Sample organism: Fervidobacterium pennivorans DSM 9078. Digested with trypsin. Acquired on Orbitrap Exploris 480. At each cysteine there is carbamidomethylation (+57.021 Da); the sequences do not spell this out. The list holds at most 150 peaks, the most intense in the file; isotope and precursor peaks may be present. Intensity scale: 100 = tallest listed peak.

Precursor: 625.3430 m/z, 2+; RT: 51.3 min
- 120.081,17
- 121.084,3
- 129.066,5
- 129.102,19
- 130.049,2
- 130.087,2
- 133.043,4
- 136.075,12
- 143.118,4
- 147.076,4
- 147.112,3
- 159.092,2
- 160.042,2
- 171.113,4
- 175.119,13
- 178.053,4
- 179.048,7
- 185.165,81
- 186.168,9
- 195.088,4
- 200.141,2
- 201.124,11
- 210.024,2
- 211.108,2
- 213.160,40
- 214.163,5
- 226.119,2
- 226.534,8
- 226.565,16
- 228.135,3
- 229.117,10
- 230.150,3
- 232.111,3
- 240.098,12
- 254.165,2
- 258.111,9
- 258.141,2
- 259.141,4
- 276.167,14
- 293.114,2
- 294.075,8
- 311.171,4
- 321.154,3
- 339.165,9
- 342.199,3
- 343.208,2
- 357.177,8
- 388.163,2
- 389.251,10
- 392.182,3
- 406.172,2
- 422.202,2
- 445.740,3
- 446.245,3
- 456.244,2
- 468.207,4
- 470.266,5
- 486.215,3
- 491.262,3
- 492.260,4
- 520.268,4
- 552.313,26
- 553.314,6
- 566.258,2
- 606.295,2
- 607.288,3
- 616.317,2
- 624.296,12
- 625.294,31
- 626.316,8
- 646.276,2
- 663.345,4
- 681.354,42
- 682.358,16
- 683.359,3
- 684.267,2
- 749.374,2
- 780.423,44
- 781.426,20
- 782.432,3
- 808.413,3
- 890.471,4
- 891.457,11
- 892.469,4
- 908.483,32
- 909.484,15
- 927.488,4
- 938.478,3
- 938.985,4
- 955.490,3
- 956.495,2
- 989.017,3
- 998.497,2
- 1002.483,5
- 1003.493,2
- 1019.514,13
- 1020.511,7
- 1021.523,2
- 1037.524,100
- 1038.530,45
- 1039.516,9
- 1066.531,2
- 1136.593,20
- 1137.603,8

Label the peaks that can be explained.
175.119 is y1, 276.167 is y2, 389.251 is y3, 552.313 is y4, 681.354 is y5, 780.423 is y6, 908.483 is y7, 1037.524 is y8, 1136.593 is y9, 213.160 is b2, 342.199 is b3, 259.141 is y2-NH3, 663.345 is y5-H2O, 890.471 is y7-H2O, 891.457 is y7-NH3, 445.740 is y7-H2O²⁺, 1019.514 is y8-H2O, 185.165 is a2, 200.141 is int(QV-CO), 201.124 is int(VE-CO), 211.108 is int(VE-H2O), 228.135 is int(QV), 229.117 is int(VE), 240.098 is int(EQ-H2O), 258.111 is int(EQ), 293.114 is int(EY), 339.165 is int(VEQ-H2O), 357.177 is int(VEQ), 392.182 is int(VEY), 456.244 is int(VEQV), 486.215 is int(EQVE), 136.075 is imm. Y, 186.168 is a2 iso1, 214.163 is b2 iso1, 446.245 is y7-H2O²⁺ iso1, 553.314 is y4 iso1, 682.358 is y5 iso1, 683.359 is y5 iso2, 781.426 is y6 iso1, 782.432 is y6 iso2, 909.484 is y7 iso1, 1020.511 is y8-H2O iso1, 1021.523 is y8-H2O iso2, 1038.530 is y8 iso1, 1137.603 is y9 iso1

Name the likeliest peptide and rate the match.
- IVEQVEYITR: very high

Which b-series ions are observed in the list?
b2 and b3.

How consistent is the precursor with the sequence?
The m/z calculates to 625.3430, so the error is 0.0 ppm.

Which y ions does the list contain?
y1, y2, y3, y4, y5, y6, y7, y8 and y9.

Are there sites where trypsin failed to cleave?
There are none.